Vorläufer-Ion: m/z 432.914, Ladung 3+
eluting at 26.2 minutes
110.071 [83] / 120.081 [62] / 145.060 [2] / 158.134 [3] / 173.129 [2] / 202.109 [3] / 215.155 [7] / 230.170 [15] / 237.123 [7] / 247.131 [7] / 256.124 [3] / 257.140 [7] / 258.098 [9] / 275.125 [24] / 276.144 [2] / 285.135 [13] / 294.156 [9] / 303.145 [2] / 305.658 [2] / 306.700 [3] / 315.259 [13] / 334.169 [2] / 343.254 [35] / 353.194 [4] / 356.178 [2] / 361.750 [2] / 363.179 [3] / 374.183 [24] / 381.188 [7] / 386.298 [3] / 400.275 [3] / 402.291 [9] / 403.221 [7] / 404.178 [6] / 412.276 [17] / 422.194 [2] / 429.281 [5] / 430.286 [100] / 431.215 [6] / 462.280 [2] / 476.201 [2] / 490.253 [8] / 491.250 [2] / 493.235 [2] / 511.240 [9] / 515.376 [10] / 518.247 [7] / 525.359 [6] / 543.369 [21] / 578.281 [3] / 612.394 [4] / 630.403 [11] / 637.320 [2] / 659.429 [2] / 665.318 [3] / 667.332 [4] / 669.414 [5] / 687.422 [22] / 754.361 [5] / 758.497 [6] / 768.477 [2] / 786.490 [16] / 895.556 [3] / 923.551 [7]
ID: [TMT6plex]-ISLSGVHHFA (very high)
PTMs: a TMT 6/10/11-plex tag on the N-terminus; Molecular formula: C57[13C]4H94N15[15N]O15; Calculated monoisotopic mass: 1295.7189 Da; Share of listed intensity explained: 86%; Bond coverage: 8 of 9; Protein match: Calsyntenin-1 (CLSTN1, O94985); Species: Homo sapiens; Cleavage: one end was not made by the enzyme
Ion assignments: 110.071: H immonium, 120.081: F immonium, 145.060: SG internal, 230.170: cleaved tag, 237.123: y2, 247.131: HH-CO internal, 256.124: y4^2+, 257.140: HF-CO internal, 275.125: HH internal, 285.135: HF internal, 294.156: GVH internal, 305.658: y5^2+, 315.259: a1, 334.169: y6^2+, 343.254: b1, 374.183: y3, 381.188: SGVH internal, 402.291: a2, 412.276: b2-H2O, 422.194: HHF internal, 430.286: b2, 431.215: GVHH internal, 462.280: b7^2+, 511.240: y4, 515.376: a3, 525.359: b3-H2O, 543.369: b3, 612.394: b4-H2O, 630.403: b4, 659.429: a5, 667.332: y6, 669.414: b5-H2O, 687.422: b5, 754.361: y7, 758.497: a6, 768.477: b6-H2O, 786.490: b6, 895.556: a7, 923.551: b7

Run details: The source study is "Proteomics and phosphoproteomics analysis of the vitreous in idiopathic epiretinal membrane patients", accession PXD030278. The biological material was derived from Homo sapiens. Vitreous lysed with protease and phosphatase inhibitors, acetone-precipitated, trypsin-digested, TMT-labelled, high-pH RP fractionated into 9 fractions, IMAC phosphopeptide enrichment; nanoLC-MS/MS on Orbitrap Exploris 480 with FAIMS, DDA HCD. Sample conditions: material: vitreous humor. The peptides result from digestion with trypsin. Instrument: Orbitrap Exploris 480; fragmentation: HCD.